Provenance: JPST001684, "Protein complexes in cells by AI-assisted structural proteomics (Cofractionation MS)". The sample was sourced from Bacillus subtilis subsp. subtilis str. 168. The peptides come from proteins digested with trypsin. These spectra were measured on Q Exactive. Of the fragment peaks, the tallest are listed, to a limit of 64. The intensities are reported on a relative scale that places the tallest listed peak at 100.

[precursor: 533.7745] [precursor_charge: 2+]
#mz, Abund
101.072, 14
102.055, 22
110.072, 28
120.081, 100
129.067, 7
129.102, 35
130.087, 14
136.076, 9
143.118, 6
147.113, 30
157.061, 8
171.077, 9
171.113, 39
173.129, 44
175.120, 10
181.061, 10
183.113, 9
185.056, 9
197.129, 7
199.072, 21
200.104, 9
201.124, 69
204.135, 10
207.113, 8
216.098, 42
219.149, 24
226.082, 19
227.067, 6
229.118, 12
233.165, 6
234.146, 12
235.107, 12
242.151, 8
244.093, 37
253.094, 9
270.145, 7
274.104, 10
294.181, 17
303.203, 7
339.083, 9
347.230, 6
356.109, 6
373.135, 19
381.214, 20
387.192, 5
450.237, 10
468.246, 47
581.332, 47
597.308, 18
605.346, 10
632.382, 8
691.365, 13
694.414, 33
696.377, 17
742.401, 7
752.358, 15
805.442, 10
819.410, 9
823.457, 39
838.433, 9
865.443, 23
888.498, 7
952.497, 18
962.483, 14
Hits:
- NEEILSSFK - 0.99
Modifications: none | Theoretical neutral mass: 1065.5342 Da | Intensity explained: 61% | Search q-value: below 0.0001 | Species: Bacillus subtilis | Measured neutral mass: 1065.534 Da
Assignments:
102.055 → E immonium
120.081 → F immonium
129.102 → y1-18
130.087 → y1-17
147.113 → y1
173.129 → internal-LS-28
183.113 → internal-LS-18
201.124 → internal-LS
207.113 → internal-SF-28
216.098 → a2
226.082 → b2-18
227.067 → b2-17
235.107 → internal-SF
244.093 → b2
294.181 → y2
356.109 → b3-17
373.135 → b3
381.214 → y3
450.237 → y4-18
468.246 → y4
581.332 → y5
694.414 → y6
805.442 → y7-18
823.457 → y7
952.497 → y8